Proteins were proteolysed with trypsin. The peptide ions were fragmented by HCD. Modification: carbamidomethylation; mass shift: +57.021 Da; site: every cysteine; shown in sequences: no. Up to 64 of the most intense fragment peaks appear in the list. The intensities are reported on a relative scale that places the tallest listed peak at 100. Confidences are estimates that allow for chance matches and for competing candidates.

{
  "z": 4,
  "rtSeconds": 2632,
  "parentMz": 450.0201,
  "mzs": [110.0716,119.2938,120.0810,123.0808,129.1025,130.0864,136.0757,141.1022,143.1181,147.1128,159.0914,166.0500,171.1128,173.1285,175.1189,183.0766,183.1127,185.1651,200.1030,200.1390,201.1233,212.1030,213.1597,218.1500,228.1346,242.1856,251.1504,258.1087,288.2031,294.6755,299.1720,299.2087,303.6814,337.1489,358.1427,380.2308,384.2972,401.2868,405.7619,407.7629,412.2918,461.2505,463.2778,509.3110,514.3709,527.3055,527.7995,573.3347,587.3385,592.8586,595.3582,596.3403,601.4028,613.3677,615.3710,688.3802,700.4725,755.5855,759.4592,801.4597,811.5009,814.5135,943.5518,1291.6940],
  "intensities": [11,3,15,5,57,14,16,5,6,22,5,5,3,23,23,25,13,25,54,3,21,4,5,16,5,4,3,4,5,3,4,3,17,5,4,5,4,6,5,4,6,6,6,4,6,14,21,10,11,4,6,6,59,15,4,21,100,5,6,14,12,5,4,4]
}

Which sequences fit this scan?
KLGINSLQELKQNIAK
ID confidence: very high, 99%

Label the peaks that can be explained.
  129.1025 y(1)-H2O
  147.1128 y(1)
  527.7995 y(9)-NH3^2
  201.1233 y(2)-NH3
  218.1500 y(2)
  613.3677 b(6)
  527.3055 b(14)^3
  130.0864 y(1)-NH3
  573.3347 y(5)
  596.3403 b(6)-NH3
  463.2778 y(8)-H2O^2
  412.2918 b(4)
  595.3582 b(6)-H2O
  141.1022 b(3)-H2O^2
  814.5135 y(7)
  242.1856 b(2)
  407.7629 y(7)^2
  509.3110 b(5)-NH3
  384.2972 a(4)
  943.5518 y(8)
  592.8586 y(10)^2
  200.1390 y(2)-H2O
  299.2087 b(3)
Another precursor seems to contribute: AQVSLLIR (2+), giving y(1) 175.1189, b(2) 200.1030, y(2) 288.2031, b(3) 299.1720, y(3) 401.2868, y(4) 514.3709, y(5) 601.4028, y(6) 700.4725